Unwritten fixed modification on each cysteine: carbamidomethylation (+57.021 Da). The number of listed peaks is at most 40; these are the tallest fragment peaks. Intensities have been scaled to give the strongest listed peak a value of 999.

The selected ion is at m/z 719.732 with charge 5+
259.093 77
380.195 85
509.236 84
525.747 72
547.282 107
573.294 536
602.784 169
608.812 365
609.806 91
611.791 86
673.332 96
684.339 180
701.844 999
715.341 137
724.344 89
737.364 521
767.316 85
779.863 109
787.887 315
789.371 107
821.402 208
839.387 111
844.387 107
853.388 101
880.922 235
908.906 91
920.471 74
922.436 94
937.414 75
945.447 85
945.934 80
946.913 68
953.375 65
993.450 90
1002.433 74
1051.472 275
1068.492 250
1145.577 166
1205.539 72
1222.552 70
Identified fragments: y_5 at 547.28 | y_6 at 684.34 | y_7 at 821.40 | y_8 at 920.47 | y_10 at 1145.58 | y_10(2+) at 573.29 | y_11(2+) at 608.81 | y_12(2+) at 673.33 | y_13(2+) at 701.84 | y_14(2+) at 737.36 | y_15(2+) at 787.89 | y_17(2+) at 880.92 | y_18(2+) at 945.45 | b_9 at 1068.49 | b_11(2+) at 611.79 | b_13(2+) at 724.34 | b_15(2+) at 853.39 | b_8-NH3 at 922.44 | b_9-NH3 at 1051.47 | b_9-H2O(2+) at 525.75 | b_11-NH3 at 1205.54 | b_11-H2O(2+) at 602.78 | b_13-H2O(2+) at 715.34 | b_14-H2O(2+) at 779.86 | b_15-H2O(2+) at 844.39 | b_16-H2O(2+) at 908.91 | b_17-H2O(2+) at 937.41 | b_18-NH3(2+) at 1002.43 | int. EE at 259.09 | int. PGPQ at 380.20 | int. PGPQE at 509.24
Peptide: QTPERPTEEPGPQEEEGETAGEAPQVHHAATER (confidence 90%)
Modifications: none; Formula: C148H228N46O59; Intensity explained: 89%; Bonds covered: 15 of 32; From protein: Spectrin beta chain, erythrocytic (Sptb, P15508); Protein positions: 2071-2103; Taxon: Mus musculus; Precursor neutral mass: 3593.624 Da; Order not shown by the fragments: Q1-E9, P10-G11, P12-Q13, G17-E18, P24-Q25, A29-R33

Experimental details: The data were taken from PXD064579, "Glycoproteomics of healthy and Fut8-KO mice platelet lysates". This sample is of Mus musculus origin. Experimental condition: material: platelet lysate; extract: HILIC glycopeptide enrichment of tryptic peptides. Protease: trypsin. Tandem mass spectra were obtained on Orbitrap Exploris 480 by means of HCD fragmentation.